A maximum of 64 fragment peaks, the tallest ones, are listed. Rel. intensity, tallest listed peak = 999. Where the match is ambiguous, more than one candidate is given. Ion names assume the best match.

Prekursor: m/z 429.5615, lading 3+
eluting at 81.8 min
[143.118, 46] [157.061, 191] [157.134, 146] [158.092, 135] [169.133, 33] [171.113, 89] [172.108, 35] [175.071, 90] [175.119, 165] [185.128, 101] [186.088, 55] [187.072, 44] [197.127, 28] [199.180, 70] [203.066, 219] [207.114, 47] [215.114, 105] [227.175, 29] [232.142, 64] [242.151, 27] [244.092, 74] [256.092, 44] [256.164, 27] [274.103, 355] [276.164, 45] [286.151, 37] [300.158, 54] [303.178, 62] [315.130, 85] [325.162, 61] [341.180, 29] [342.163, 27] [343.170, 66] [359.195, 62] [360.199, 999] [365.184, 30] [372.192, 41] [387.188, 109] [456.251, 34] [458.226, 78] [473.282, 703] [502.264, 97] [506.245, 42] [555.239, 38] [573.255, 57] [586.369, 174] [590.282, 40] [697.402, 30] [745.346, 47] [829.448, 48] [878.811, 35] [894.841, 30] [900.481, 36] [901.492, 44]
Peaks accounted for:
y4+: 360.199
y5+: 473.282
b3+: 274.103
b2+: 203.066
y6+: 586.369
y1+: 175.119
internal AL-CO: 157.134
y1-NH3+: 158.092
b4+: 387.188
y2-NH3+: 215.114
internal AL: 185.128
a2+: 175.071
internal LG: 171.113
internal ADQ: 315.130
b5+: 458.226
internal DQ: 244.092
internal LL-CO: 199.180
y4-NH3+: 343.170
y2+: 232.142
a4+: 359.195
y3+: 303.178
b6+: 573.255
internal GAG: 186.088
internal DAL: 300.158
y8+: 829.448
internal LG-CO: 143.118
internal DA: 187.072
b3-H2O+: 256.092
b6-H2O+: 555.239
y3-NH3+: 286.151
y9+: 900.481
y5-NH3+: 456.251
y7-NH3+: 697.402
internal LL: 227.175
internal QL: 242.151
internal ALA: 256.164
Plausible peptides:
1. SDALADQLLGAGR (almost certain)
Modified residues: none; Molecular formula: C53H91N17O20; Calculated monoisotopic mass: 1285.6626 Da; From protein: Probable cytosol aminopeptidase (pepA, Q1LJJ6); Species: Cupriavidus metallidurans; Neutral mass: 1285.663 Da

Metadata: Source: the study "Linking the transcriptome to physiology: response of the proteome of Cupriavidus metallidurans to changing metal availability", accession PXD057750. Sample source (organism): Cupriavidus metallidurans CH34. The digestion used trypsin. Peptides were fragmented with HCD and the spectra were recorded on Orbitrap Exploris 480.